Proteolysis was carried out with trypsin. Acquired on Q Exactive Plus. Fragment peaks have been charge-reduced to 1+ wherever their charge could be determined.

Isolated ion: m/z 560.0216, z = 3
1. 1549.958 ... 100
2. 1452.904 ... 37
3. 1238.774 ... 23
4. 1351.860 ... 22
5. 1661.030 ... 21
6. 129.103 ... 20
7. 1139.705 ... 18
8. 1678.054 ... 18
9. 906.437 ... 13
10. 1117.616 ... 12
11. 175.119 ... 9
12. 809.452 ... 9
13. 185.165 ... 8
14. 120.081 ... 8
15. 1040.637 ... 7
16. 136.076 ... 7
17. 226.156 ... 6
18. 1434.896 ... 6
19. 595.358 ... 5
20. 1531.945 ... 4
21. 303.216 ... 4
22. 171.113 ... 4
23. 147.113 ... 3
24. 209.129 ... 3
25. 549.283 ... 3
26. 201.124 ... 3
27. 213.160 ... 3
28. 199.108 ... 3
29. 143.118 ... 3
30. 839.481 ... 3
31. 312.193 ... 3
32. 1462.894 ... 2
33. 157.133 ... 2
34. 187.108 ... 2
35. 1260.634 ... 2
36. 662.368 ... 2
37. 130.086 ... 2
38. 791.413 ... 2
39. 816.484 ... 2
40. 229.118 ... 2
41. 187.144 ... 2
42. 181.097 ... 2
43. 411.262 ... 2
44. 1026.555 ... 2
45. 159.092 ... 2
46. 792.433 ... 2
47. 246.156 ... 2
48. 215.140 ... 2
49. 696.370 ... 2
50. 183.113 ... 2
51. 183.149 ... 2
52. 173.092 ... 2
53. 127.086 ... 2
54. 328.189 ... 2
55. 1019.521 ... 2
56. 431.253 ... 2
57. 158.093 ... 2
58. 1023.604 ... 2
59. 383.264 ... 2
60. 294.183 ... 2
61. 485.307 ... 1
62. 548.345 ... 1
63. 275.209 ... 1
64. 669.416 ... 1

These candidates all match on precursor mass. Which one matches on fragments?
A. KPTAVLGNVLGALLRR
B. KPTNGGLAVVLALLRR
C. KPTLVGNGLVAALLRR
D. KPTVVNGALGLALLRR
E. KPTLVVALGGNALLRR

E - KPTLVVALGGNALLRR. Matching b and y ions: 5 for A, 5 for B, 7 for C, 5 for D and 9 for E.

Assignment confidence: 0.99
Matched peaks:
ion	m/z
y1	175.119
y9++	485.307
y10	1040.637
y11	1139.705
y12	1238.774
y13	1351.860
y14	1452.904
y15	1549.958
b2	226.156
y1-NH3	158.093
y8-NH3	839.481
y10-NH3	1023.604
y14-H2O	1434.896
y15-H2O	1531.945
b2-NH3	209.129
prec	1678.054
internal-VA-CO	143.118
internal-VA	171.113
internal-PT-H2O	181.097
internal-LV-CO	185.165
internal-TL-CO	187.144
internal-PT	199.108
internal-LV	213.160
internal-TL	215.140
internal-PTL-H2O	294.183
internal-PTL	312.193
internal-LVVA	383.264
internal-PTLV	411.262